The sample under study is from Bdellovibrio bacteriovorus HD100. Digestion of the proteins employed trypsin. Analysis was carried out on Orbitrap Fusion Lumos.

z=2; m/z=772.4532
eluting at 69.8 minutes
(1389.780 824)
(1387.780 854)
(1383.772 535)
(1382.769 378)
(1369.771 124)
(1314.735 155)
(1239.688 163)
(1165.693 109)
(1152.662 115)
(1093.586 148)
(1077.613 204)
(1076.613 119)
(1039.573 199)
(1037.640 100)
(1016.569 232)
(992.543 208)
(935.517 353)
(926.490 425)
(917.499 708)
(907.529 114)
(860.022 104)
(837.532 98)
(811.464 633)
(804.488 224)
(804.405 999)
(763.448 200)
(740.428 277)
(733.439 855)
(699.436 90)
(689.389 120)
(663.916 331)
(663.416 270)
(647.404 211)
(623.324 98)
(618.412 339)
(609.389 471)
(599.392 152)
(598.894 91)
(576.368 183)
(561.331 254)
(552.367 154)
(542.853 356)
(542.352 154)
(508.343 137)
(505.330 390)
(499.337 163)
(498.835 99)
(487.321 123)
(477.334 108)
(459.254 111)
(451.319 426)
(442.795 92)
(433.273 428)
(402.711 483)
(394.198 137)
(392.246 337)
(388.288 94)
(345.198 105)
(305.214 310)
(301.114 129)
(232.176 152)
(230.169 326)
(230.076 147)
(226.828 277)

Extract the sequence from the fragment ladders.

With m/z 772.4532 and charge 2+, the precursor has a neutral mass of 1542.892 Da.

y ions: C-terminus first, starting mass water plus a proton (19.018):
y1 451.319: +432.301 = K(+304.21)
y2 552.367: +101.048 = T
y3 609.389: +57.022 = G
y4 740.428: +131.039 = M
y5 811.464: +71.036 = A
y6 926.490: +115.026 = D
y7 1039.573: +113.083 = L/I
y8 1152.662: +113.089 = L/I
Between the last y ion and the whole peptide (MH+): 391.24 = S with the terminal +304.21

b fragments, read from the N-terminus, starting with one proton (1.007):
b1 392.246: +391.239 = S with the terminal +304.21
b2 505.330: +113.084 = L/I
b3 618.412: +113.082 = L/I
b4 733.439: +115.027 = D
b6 935.517: +202.078 = a mass that would fit A + M, or D + S, or T + T
b7 992.543: +57.026 = G
b8 1093.586: +101.043 = T
How far from the last b ion to MH+ minus water? 432.30 = K(+304.21)

[TMTpro]-SLIDAMGTK[TMTpro] is the matched peptide, and its calculated mass is 1542.894 Da. Caveat: nothing in these steps tells L from I.

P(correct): 99%
Peak assignments: whole tag 305.214, b1 392.246, y1 451.319, a2 477.334, b2-H2O 487.321, b2 505.330, y2 552.367, y3 609.389, b3 618.412, b4 733.439, y4 740.428, prec-H2O 2+ 763.448, y5 811.464, b6-H2O 917.499, y6 926.490, b6 935.517, b7 992.543, y7 1039.573, b8 1093.586, y8 1152.662